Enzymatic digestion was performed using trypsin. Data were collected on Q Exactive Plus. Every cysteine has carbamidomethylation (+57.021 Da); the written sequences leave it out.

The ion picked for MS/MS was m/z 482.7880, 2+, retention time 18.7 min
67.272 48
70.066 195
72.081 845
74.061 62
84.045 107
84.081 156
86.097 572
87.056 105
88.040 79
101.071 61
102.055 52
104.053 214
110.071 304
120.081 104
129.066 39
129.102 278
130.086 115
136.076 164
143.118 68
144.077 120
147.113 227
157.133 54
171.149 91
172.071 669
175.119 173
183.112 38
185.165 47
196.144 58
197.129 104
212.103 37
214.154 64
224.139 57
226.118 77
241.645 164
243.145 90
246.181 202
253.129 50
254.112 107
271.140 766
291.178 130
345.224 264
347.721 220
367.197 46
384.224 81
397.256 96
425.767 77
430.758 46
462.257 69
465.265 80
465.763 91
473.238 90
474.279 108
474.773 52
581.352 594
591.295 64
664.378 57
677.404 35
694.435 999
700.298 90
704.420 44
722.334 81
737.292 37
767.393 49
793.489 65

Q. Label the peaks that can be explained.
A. 72.081 = Imm-V; 86.097 = Imm-L/I; 87.056 = a1; 110.071 = Imm-H; 144.077 = a2; 172.071 = b2; 175.119 = y1; 241.645 = y4++; 243.145 = a3; 253.129 = b3-H2O; 254.112 = b3-NH3; 271.140 = b3; 291.178 = y5++; 345.224 = y3; 347.721 = y6++; 367.197 = b4-NH3; 384.224 = b4; 397.256 = y7++; 425.767 = y8++; 474.279 = p-NH3++; 581.352 = y5; 677.404 = y6-NH3; 694.435 = y6

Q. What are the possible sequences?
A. NGVIVHGLR
Confidence in the match: near certain, 99%

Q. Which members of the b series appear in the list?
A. b2, b3 and b4.

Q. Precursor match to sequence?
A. From the calculated m/z, 482.7880, an error of +0.1 ppm follows.